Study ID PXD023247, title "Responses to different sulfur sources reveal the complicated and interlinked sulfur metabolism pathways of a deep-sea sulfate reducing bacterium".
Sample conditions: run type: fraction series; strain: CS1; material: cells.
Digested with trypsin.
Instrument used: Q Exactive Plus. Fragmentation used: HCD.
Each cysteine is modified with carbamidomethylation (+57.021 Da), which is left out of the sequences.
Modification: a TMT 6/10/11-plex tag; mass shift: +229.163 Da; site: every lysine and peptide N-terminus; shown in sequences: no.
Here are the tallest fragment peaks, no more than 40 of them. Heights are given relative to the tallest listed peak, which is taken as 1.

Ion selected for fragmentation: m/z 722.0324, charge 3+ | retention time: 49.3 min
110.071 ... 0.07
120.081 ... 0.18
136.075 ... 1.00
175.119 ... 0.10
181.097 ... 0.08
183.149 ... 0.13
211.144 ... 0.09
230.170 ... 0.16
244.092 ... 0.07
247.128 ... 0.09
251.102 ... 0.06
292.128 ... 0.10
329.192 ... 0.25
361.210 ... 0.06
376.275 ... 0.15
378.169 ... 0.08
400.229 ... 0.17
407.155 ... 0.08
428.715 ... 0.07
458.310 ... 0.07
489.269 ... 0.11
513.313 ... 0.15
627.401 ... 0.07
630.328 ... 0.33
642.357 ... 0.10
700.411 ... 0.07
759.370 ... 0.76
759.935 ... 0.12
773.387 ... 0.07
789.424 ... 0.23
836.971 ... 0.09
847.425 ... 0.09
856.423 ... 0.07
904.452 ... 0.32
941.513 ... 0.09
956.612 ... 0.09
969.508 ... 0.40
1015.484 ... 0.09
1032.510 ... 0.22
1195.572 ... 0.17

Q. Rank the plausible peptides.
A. DLGDEPLYQDFELAGPR
Estimated confidence: near certain, 99%
Also possible: -

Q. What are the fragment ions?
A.
175.119 y1 +R
329.192 y3 +GP
400.229 y4 +A
513.313 y5 +L
642.357 y6 +E
789.424 y7 +F
904.452 y8 +D
1032.510 y9 +Q
1195.572 y10 +Y
630.328 b4
759.370 b5 +E
856.423 b6 +P
969.508 b7 +L
1015.484 y9-17
941.513 a7
183.149 int(PL-28)
211.144 int(PL)
244.092 int(QD)
292.128 int(YQ)
407.155 int(YQD)
120.081 imm F
136.075 imm Y
230.170 tag ion

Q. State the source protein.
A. ATP-dependent 6-phosphofructokinase (DQK91_12980, A0A6P1ZFX2), residues 51 to 67.

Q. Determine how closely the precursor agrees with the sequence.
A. The error is +3.1 ppm relative to the theoretical m/z of 722.0302.

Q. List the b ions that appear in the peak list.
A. b4, b5, b6 and b7.